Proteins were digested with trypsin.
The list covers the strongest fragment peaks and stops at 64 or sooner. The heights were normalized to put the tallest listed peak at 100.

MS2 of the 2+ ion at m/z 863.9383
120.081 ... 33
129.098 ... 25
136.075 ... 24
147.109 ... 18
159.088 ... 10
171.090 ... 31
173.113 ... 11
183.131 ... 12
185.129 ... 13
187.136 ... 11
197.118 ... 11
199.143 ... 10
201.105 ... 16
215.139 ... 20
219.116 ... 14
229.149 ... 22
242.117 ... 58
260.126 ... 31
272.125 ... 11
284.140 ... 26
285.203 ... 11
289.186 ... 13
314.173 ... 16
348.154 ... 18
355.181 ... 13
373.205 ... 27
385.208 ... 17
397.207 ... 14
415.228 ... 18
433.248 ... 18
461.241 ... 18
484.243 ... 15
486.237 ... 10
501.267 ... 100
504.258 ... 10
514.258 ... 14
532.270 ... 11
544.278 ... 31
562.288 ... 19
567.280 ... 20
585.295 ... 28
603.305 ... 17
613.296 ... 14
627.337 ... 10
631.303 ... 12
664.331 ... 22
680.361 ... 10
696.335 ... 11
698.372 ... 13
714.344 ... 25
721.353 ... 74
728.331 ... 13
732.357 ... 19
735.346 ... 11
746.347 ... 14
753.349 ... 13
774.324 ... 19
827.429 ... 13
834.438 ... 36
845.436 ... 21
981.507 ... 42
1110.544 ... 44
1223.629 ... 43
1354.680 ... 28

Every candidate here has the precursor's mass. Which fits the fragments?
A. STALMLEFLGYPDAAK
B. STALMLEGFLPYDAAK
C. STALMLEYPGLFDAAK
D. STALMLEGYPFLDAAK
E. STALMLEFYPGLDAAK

A (STALMLEFLGYPDAAK). Match counts for b and y ions: 12 for A, 10 for B, 8 for C, 8 for D and 9 for E.

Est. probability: 99%
Fragment annotation: 289.186 y3; 501.267 y5; 664.331 y6; 721.353 y7; 834.438 y8; 981.507 y9; 1110.544 y10; 1223.629 y11; 1354.680 y12; 260.126 b3; 373.205 b4; 504.258 b5; 484.243 y5-NH3; 603.305 y11-H2O++; 242.117 b3-H2O; 486.237 b5-H2O; 185.129 int. AL; 120.081 Imm-F; 136.075 Imm-Y